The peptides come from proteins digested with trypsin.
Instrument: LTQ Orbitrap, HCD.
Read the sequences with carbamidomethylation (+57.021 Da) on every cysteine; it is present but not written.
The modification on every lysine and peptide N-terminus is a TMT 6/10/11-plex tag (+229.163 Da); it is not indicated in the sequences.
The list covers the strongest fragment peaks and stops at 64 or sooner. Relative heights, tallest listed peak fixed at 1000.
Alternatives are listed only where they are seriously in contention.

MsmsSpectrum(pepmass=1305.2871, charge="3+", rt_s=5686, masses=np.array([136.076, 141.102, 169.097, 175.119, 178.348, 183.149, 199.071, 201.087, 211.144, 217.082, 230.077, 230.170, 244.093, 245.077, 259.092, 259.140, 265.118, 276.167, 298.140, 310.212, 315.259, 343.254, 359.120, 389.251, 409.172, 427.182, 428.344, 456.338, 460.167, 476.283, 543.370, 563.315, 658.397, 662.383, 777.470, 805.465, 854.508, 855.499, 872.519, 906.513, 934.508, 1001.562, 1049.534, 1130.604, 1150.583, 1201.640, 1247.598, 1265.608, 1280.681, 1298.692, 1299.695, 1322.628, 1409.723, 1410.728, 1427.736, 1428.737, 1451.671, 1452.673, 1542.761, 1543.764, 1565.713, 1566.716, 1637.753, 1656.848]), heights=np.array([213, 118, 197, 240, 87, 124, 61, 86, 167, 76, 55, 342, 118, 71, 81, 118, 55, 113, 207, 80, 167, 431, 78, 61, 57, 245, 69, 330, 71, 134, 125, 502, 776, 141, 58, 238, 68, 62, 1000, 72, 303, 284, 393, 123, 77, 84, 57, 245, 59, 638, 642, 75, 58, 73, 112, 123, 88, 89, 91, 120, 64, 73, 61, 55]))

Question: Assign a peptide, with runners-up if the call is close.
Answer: LISDFEDTDGEGGAYTDNELDEPAEEPLVSSITR, strong, 90%

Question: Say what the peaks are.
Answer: 872.519 [y8], 658.397 [b4], 1299.695 [y12 13C], 1298.692 [y12], 563.315 [y5], 343.254 [b1], 1049.534 [b7], 230.170 [tag ion], 456.338 [b2], 934.508 [b6], 1001.562 [y9], 427.182 [EPAE internal], 1265.608 [b9], 175.119 [y1], 805.465 [b5], 136.076 [immonium Y], 298.140 [EPA internal], 169.097 [PA internal], 315.259 [a1], 211.144 [PL internal], 662.383 [y6], 476.283 [y4], 543.370 [b3], 183.149 [PL-CO internal], 1130.604 [y10], 1428.737 [y13 13C], 1543.764 [y14 13C], 244.093 [NE internal], 141.102 [PA-CO internal], 259.140 [y2-NH3], 276.167 [y2], 1427.736 [y13], 1542.761 [y14], 1452.673 [b11 13C], 1451.671 [b11], 201.087 [AE internal], 1201.640 [y11], 259.092 [EE internal], 310.212 [PLV internal], 359.120 [DNE internal], 1150.583 [b8], 217.082 [DT internal], 1322.628 [b10], 1566.716 [b13 13C], 1410.728 [y13-H2O 13C], 906.513 [a6], 245.077 [ED internal], 460.167 [TDNE internal], 428.344 [a2], 854.508 [y8-H2O], 1565.713 [b13], 855.499 [y8-NH3], 389.251 [y3], 199.071 [DT-H2O internal], 1280.681 [y12-H2O], 1409.723 [y13-H2O], 777.470 [a5], 1247.598 [b9-H2O], 230.077 [DN internal], 265.118 [YT internal]

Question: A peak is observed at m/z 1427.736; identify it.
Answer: At m/z 1427.736 the ion is y13, which denotes the last 13 residues (EPAEEPLVSSITR), charge 1+.

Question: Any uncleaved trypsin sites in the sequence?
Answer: The peptide contains none.

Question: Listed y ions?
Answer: y1, y2, y3, y4, y5, y6, y8, y9, y10, y11, y12, y13 and y14.

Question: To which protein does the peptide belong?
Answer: Tight junction protein 2 (TJP2, Q9UDY2, Homo sapiens), residues 918 to 951.